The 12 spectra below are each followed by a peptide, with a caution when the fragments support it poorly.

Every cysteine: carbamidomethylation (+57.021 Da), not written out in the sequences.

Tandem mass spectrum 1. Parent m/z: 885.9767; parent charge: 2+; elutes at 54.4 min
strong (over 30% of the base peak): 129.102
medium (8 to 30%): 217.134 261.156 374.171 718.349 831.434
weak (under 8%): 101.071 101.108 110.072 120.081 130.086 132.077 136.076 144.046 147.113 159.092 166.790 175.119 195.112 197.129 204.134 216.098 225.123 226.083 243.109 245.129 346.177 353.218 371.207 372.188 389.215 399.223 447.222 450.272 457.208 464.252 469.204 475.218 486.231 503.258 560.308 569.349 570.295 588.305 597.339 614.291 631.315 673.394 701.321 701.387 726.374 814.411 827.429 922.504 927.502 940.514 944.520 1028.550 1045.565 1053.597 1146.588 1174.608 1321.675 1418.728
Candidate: (-17.03)-QLKPFETLLSQNQGGK, probability 99%
Molecular formula: C79H127N21O25; Calculated monoisotopic mass: 1769.9312 Da; Source protein: Glutathione S-transferase P (GSTP1, P09211); Location: 126-141; Neutral mass: 1769.939 Da
Annotation: [(147.113, "y1"), (204.134, "y2"), (261.156, "y3"), (389.215, "y4"), (503.258, "y5"), (631.315, "y6"), (718.349, "y7"), (831.434, "y8"), (944.520, "y9"), (1045.565, "y10"), (1174.608, "y11"), (1321.675, "y12"), (1418.728, "y13"), (225.123, "b2"), (353.218, "b3"), (450.272, "b4"), (597.339, "b5"), (827.429, "b7"), (940.514, "b8"), (1053.597, "b9"), (129.102, "y1-H2O"), (130.086, "y1-NH3"), (371.207, "y4-H2O"), (372.188, "y4-NH3"), (486.231, "y5-NH3"), (614.291, "y6-NH3"), (701.321, "y7-NH3"), (814.411, "y8-NH3"), (464.252, "y9-NH3++"), (922.504, "b8-H2O"), (197.129, "a2"), (569.349, "a5"), (243.109, "internal QGG"), (374.171, "internal PFE"), (475.218, "internal PFET"), (588.305, "internal PFETL"), (701.387, "internal PFETLL"), (101.071, "Q immonium"), (101.108, "K immonium"), (120.081, "F immonium")]

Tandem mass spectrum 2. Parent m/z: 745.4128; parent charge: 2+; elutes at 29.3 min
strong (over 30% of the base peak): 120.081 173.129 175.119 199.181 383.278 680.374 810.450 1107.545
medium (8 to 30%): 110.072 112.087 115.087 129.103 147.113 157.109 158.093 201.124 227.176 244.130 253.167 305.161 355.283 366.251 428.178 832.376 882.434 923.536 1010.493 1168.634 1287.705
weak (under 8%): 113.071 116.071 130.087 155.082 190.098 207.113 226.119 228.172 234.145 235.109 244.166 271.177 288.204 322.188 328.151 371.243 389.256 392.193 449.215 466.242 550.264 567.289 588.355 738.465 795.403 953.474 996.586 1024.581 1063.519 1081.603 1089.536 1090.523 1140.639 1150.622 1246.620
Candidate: LLRPGASDLTGSFR, probability 99%
Molecular formula: C65H108N20O20; Calculated monoisotopic mass: 1488.8049 Da; Source protein: Dolichol-phosphate mannosyltransferase subunit 1 (DPM1, O60762); Location: 175-188; Neutral mass: 1488.811 Da
Annotation: [(175.119, "y1"), (322.188, "y2"), (466.242, "y4"), (567.289, "y5"), (680.374, "y6"), (795.403, "y7"), (882.434, "y8"), (953.474, "y9"), (1010.493, "y10"), (1107.545, "y11"), (227.176, "b2"), (383.278, "b3"), (810.450, "b8"), (923.536, "b9"), (1024.581, "b10"), (1081.603, "b11"), (1168.634, "b12"), (157.109, "y1-H2O"), (158.093, "y1-NH3"), (305.161, "y2-NH3"), (392.193, "y3-NH3"), (449.215, "y4-NH3"), (550.264, "y5-NH3"), (1089.536, "y11-H2O"), (1090.523, "y11-NH3"), (1246.620, "y12-NH3"), (366.251, "b3-NH3"), (1150.622, "b12-H2O"), (199.181, "a2"), (355.283, "a3"), (996.586, "a10"), (1140.639, "a12"), (155.082, "internal PG"), (207.113, "internal SF-CO"), (226.119, "internal PGA"), (235.109, "internal SF"), (428.178, "internal PGASD"), (112.087, "R-NH3 immonium"), (120.081, "F immonium")]

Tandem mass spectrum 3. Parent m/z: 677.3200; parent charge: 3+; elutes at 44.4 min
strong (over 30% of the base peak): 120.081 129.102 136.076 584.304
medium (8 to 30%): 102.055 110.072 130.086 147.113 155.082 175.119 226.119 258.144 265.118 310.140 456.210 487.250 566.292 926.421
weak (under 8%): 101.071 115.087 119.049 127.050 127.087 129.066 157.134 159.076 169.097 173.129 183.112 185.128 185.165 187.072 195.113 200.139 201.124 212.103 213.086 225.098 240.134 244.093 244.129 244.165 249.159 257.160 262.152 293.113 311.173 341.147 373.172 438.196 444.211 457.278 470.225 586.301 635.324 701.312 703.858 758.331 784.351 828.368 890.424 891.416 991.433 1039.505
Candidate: DKEAAGEGPALYEDPPDQK, probability 99%
Molecular formula: C87H132N22O34; Calculated monoisotopic mass: 2028.9276 Da; Source protein: DNA repair nuclease/redox regulator APEX1 (APEX1, P27695); Location: 34-52; Neutral mass: 2028.938 Da
Annotation: [(147.113, "y1"), (487.250, "y4"), (584.304, "y5"), (828.368, "y7"), (991.433, "y8"), (244.129, "b2"), (373.172, "b3"), (444.211, "b4"), (701.312, "b7"), (758.331, "b8"), (926.421, "b10"), (1039.505, "b11"), (129.102, "y1-H2O"), (130.086, "y1-NH3"), (257.160, "y2-H2O"), (258.144, "y2-NH3"), (470.225, "y4-NH3"), (566.292, "y5-H2O"), (226.119, "b2-H2O"), (127.087, "internal GP-CO"), (129.066, "internal AG"), (155.082, "internal GP"), (157.134, "internal AL-CO"), (159.076, "internal GE-CO"), (169.097, "internal PA"), (185.128, "internal AL"), (187.072, "internal GE"), (195.113, "internal PP"), (213.086, "internal DP"), (244.093, "internal DQ"), (265.118, "internal YE-CO"), (293.113, "internal YE"), (310.140, "internal DPP"), (341.147, "internal PDQ"), (438.196, "internal PPDQ"), (101.071, "Q immonium"), (102.055, "E immonium"), (136.076, "Y immonium")]

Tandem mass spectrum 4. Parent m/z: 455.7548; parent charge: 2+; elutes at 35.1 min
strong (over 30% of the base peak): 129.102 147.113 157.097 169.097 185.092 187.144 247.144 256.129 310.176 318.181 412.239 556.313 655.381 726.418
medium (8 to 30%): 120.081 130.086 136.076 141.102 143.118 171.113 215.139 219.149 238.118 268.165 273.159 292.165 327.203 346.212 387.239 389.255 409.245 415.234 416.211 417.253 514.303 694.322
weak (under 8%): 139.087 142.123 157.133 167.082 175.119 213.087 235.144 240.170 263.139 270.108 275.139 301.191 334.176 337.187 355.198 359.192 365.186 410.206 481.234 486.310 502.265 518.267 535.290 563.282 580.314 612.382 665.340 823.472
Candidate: SPAVFVYK, probability 99%
Molecular formula: C45H67N9O11; Calculated monoisotopic mass: 909.4960 Da; Neutral mass: 909.495 Da
Annotation: [(147.113, "y1"), (310.176, "y2"), (409.245, "y3"), (556.313, "y4"), (655.381, "y5"), (726.418, "y6"), (823.472, "y7"), (412.239, "y7++"), (185.092, "b2"), (256.129, "b3"), (355.198, "b4"), (502.265, "b5"), (129.102, "y1-H2O"), (130.086, "y1-NH3"), (292.165, "y2-H2O"), (167.082, "b2-H2O"), (238.118, "b3-H2O"), (337.187, "b4-H2O"), (157.097, "a2"), (327.203, "a4"), (141.102, "internal PA-CO"), (143.118, "internal AV-CO"), (169.097, "internal PA"), (171.113, "internal AV"), (219.149, "internal VF-CO"), (235.144, "internal VY-CO"), (247.144, "internal VF"), (263.139, "internal VY"), (268.165, "internal PAV"), (318.181, "internal AVF"), (346.212, "internal VFV"), (410.206, "internal FVY"), (415.234, "internal PAVF"), (514.303, "internal PAVFV"), (120.081, "F immonium"), (136.076, "Y immonium")]

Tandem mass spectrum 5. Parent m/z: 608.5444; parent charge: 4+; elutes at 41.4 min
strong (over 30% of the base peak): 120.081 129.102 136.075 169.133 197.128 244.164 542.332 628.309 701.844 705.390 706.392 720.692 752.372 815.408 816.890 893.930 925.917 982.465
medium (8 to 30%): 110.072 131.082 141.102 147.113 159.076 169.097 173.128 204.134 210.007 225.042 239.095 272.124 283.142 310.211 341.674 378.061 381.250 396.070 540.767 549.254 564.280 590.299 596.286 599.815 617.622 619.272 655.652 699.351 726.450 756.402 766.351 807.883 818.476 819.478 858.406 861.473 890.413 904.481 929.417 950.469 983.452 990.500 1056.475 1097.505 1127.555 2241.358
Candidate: GDVPVIAM(+15.99)ETFGAHSFHAATTAGK, probability 99%
Molecular formula: C107H163N29O34S; Calculated monoisotopic mass: 2430.1638 Da; Source protein: L-serine dehydratase/L-threonine deaminase (SDS, P20132); Location: 186-209; Neutral mass: 2430.148 Da
Annotation: [(147.113, "y1"), (204.134, "y2"), (756.402, "y8"), (990.500, "y10"), (1127.555, "y11"), (564.280, "y11++"), (628.309, "y13++"), (701.844, "y14++"), (752.372, "y15++"), (816.890, "y16++"), (890.413, "y17++"), (925.917, "y18++"), (617.622, "y18+++"), (982.465, "y19++"), (720.692, "y21+++"), (540.767, "y21++++"), (272.124, "b3"), (129.102, "y1-H2O"), (807.883, "y16-H2O++"), (858.406, "y17-CH4SO++"), (893.930, "y18-CH4SO++"), (950.469, "y19-CH4SO++"), (310.211, "internal PVI"), (381.250, "internal PVIA"), (110.072, "H immonium"), (120.081, "F immonium")]

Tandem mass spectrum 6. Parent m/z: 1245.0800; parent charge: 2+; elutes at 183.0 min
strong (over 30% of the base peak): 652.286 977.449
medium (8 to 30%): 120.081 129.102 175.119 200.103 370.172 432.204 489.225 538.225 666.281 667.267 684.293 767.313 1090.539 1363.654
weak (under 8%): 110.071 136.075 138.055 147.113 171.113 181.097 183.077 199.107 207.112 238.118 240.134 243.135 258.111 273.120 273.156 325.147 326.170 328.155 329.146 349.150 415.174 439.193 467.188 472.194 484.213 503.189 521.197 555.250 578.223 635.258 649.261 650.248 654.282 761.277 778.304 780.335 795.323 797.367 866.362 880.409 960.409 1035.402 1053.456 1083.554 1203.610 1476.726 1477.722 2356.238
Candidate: AQEPTGNNAEICLLPLDYGPCR as its M+1 isotope, probability 50%; AQEPTGNN(+0.98)AEICLLPLDYGPCR, probability 25%; AQEPTGN(+0.98)NAEICLLPLDYGPCR, probability 15%
Source protein: Tissue factor pathway inhibitor 2 (TFPI2, P48307); Location: 25-46; Neutral mass: 2488.145 Da (M+1 peak)
Annotation, taking the likeliest candidate: [(175.119, "y1"), (432.204, "y3"), (489.225, "y4"), (652.286, "y5"), (767.313, "y6"), (880.409, "y7"), (977.449, "y8"), (1090.539, "y9"), (1203.610, "y10"), (1363.654, "y11"), (1476.726, "y12"), (200.103, "b2"), (329.146, "b3"), (415.174, "y3-NH3"), (472.194, "y4-NH3"), (635.258, "y5-NH3"), (960.409, "y8-NH3"), (183.077, "b2-NH3"), (795.323, "b8-NH3"), (866.362, "b9-NH3"), (171.113, "internal PT-CO"), (181.097, "internal PT-H2O"), (199.107, "internal PT"), (243.135, "internal EI"), (273.120, "internal TGN"), (326.170, "internal PLD"), (370.172, "internal PTGN"), (484.213, "internal PTGNN"), (555.250, "internal PTGNNA"), (136.075, "Y immonium"), (1477.722, "y12 M+1")]

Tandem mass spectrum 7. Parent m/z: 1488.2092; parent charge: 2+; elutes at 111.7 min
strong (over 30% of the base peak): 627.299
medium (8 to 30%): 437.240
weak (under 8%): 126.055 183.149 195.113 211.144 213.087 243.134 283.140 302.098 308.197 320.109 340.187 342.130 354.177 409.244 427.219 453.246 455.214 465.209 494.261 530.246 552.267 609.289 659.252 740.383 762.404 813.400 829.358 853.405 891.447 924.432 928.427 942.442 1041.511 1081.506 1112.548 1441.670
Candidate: LGLGIDEDEVAAEEPNAAVPDEIPPLEGD as its M+1 isotope, probability 90%
Molecular formula: C128H200N30O51; Calculated monoisotopic mass: 2973.3979 Da; Source protein: Heat shock protein HSP 90-beta (HSP90AB1, P08238); Location: 686-714; Neutral mass: 2974.404 Da (M+1 peak)
Annotation: [(320.109, "y3"), (530.246, "y5"), (627.299, "y6"), (740.383, "y7"), (1081.506, "y10"), (813.400, "b8"), (942.442, "b9"), (1041.511, "b10"), (1112.548, "b11"), (1441.670, "b14"), (302.098, "y3-H2O"), (609.289, "y6-H2O"), (924.432, "b9-H2O"), (183.149, "internal IP-CO"), (195.113, "internal PP"), (211.144, "internal IP"), (213.087, "internal PD"), (243.134, "internal EI"), (283.140, "internal PNA"), (308.197, "internal IPP"), (340.187, "internal EIP"), (342.130, "internal PDE"), (354.177, "internal PNAA"), (437.240, "internal EIPP"), (453.246, "internal PNAAV"), (455.214, "internal PDEI"), (494.261, "internal PPLEG"), (552.267, "internal PDEIP")]

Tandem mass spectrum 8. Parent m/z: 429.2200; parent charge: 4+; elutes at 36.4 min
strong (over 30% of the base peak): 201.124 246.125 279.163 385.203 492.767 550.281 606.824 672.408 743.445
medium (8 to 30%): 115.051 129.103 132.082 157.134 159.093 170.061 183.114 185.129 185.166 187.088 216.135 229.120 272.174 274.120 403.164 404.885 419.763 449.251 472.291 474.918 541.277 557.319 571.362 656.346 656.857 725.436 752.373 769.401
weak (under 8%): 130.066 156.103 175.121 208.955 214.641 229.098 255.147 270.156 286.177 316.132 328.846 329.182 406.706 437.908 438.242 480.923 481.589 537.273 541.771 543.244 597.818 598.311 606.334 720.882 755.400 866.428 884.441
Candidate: SWEVIN(+0.98)SKPDERPR, probability 90%
Molecular formula: C74H116N22O25; Calculated monoisotopic mass: 1712.8482 Da; Source protein: Reticulophagy regulator 1 (RETREG1, Q9H6L5); Location: 153-166; Neutral mass: 1712.851 Da
Annotation: [(175.121, "y1"), (272.174, "y2"), (214.641, "y3++"), (557.319, "y4"), (279.163, "y4++"), (769.401, "y6"), (385.203, "y6++"), (449.251, "y7++"), (492.767, "y8++"), (328.846, "y8+++"), (550.281, "y9++"), (606.824, "y10++"), (404.885, "y10+++"), (437.908, "y11+++"), (720.882, "y12++"), (480.923, "y12+++"), (274.120, "b2"), (403.164, "b3"), (255.147, "y2-NH3"), (270.156, "y4-H2O++"), (752.373, "y6-NH3"), (541.277, "y9-H2O++"), (541.771, "y9-NH3++"), (597.818, "y10-H2O++"), (598.311, "y10-NH3++"), (246.125, "a2"), (201.124, "internal EV-CO"), (216.135, "internal SK"), (229.120, "internal EV"), (316.132, "internal WE"), (159.093, "W immonium"), (329.182, "y8+++ M+1")]

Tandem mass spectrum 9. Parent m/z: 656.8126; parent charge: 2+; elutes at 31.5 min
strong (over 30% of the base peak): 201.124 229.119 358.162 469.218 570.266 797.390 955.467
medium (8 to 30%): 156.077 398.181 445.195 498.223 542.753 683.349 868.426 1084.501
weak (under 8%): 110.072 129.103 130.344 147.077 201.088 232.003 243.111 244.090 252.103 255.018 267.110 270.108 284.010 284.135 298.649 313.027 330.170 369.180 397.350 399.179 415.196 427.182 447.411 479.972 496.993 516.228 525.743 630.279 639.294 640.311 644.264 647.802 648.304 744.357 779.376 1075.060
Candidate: DLESANLTANQH, probability 99%
Molecular formula: C53H85N17O22; Calculated monoisotopic mass: 1311.6055 Da; Source protein: Protection of telomeres protein 1 (POT1, Q9NUX5); Location: 291-302; Neutral mass: 1311.611 Da
Annotation: [(156.077, "y1"), (284.135, "y2"), (398.181, "y3"), (469.218, "y4"), (570.266, "y5"), (683.349, "y6"), (797.390, "y7"), (868.426, "y8"), (955.467, "y9"), (1084.501, "y10"), (542.753, "y10++"), (229.119, "b2"), (358.162, "b3"), (445.195, "b4"), (516.228, "b5"), (630.279, "b6"), (267.110, "y2-NH3"), (779.376, "y7-H2O"), (427.182, "b4-H2O"), (498.223, "b5-H2O"), (201.124, "a2"), (330.170, "a3"), (647.802, "parent-H2O++"), (648.304, "parent-NH3++"), (243.111, "internal NQ"), (415.196, "internal TANQ"), (110.072, "H immonium")]

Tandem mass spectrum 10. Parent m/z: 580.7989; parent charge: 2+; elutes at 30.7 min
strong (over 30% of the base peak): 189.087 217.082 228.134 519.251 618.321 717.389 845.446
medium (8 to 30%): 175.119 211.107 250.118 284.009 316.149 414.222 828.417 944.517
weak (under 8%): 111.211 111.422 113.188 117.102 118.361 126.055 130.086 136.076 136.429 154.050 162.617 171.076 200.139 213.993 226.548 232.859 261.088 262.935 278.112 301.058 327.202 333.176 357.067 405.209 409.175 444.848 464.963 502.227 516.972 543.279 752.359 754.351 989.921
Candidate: SEVQVVNTER, probability 99%
Molecular formula: C47H81N15O19; Calculated monoisotopic mass: 1159.5833 Da; Source protein: Leucine-rich repeat transmembrane neuronal protein 4 (LRRTM4, Q86VH4); Location: 361-370; Neutral mass: 1159.583 Da
Annotation: [(175.119, "y1"), (405.209, "y3"), (519.251, "y4"), (618.321, "y5"), (717.389, "y6"), (845.446, "y7"), (944.517, "y8"), (217.082, "b2"), (316.149, "b3"), (543.279, "b5"), (502.227, "y4-NH3"), (828.417, "y7-NH3"), (414.222, "y7-H2O++"), (189.087, "a2"), (200.139, "internal VQ-CO"), (228.134, "internal VQ"), (327.202, "internal VQV")]

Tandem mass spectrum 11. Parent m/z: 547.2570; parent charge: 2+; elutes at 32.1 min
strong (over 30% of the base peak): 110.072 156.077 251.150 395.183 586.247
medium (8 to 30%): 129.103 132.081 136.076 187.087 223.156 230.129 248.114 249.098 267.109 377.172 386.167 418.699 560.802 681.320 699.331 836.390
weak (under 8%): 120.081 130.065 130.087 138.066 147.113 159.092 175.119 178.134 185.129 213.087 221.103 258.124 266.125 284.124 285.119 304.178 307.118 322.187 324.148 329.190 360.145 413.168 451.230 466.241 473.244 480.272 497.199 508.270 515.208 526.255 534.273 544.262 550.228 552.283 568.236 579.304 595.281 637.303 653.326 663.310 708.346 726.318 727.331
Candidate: AWHLAETEH, probability 99%
Molecular formula: C49H68N14O15; Calculated monoisotopic mass: 1092.4989 Da; Source protein: Tumor necrosis factor receptor superfamily member 3 (LTBR, P36941); Location: 409-417; Neutral mass: 1092.499 Da
Annotation: [(156.077, "y1"), (285.119, "y2"), (386.167, "y3"), (515.208, "y4"), (586.247, "y5"), (699.331, "y6"), (836.390, "y7"), (418.699, "y7++"), (258.124, "b2"), (395.183, "b3"), (508.270, "b4"), (579.304, "b5"), (708.346, "b6"), (138.066, "y1-H2O"), (267.109, "y2-H2O"), (497.199, "y4-H2O"), (568.236, "y5-H2O"), (681.320, "y6-H2O"), (377.172, "b3-H2O"), (230.129, "a2"), (480.272, "a4"), (185.129, "internal LA"), (223.156, "internal HL-CO"), (251.150, "internal HL"), (322.187, "internal HLA"), (324.148, "internal WH"), (451.230, "internal HLAE"), (110.072, "H immonium"), (159.092, "W immonium")]

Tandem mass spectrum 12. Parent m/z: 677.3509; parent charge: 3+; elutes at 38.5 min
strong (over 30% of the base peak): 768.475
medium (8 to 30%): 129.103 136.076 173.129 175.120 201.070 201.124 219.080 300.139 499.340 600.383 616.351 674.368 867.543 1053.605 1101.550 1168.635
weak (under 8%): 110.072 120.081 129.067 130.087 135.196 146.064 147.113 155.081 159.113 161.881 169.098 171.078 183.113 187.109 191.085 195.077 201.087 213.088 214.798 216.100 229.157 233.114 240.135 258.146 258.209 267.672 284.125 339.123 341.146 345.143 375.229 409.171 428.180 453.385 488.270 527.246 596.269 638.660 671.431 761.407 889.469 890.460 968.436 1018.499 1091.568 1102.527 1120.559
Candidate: MSVSGAETVN(+0.98)GEVPATPVKR, probability 90%
Molecular formula: C85H144N24O31S; Calculated monoisotopic mass: 2029.0150 Da; Source protein: RELT-like protein 1 (RELL1, Q8IUW5); Location: 246-265; Neutral mass: 2029.031 Da
Annotation: [(175.120, "y1"), (499.340, "y4"), (600.383, "y5"), (768.475, "y7"), (867.543, "y8"), (1053.605, "y10"), (1168.635, "y11"), (219.080, "b2"), (201.070, "b2-H2O"), (300.139, "b3-H2O"), (191.085, "a2"), (129.067, "internal GA"), (159.113, "internal SV-CO"), (169.098, "internal PA"), (173.129, "internal TV-CO"), (183.113, "internal TV-H2O"), (187.109, "internal SV"), (201.087, "internal AE"), (201.124, "internal TV"), (216.100, "internal SGA"), (345.143, "internal SGAE")]

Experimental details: The analysed material came from Homo sapiens. Fragmented using HCD.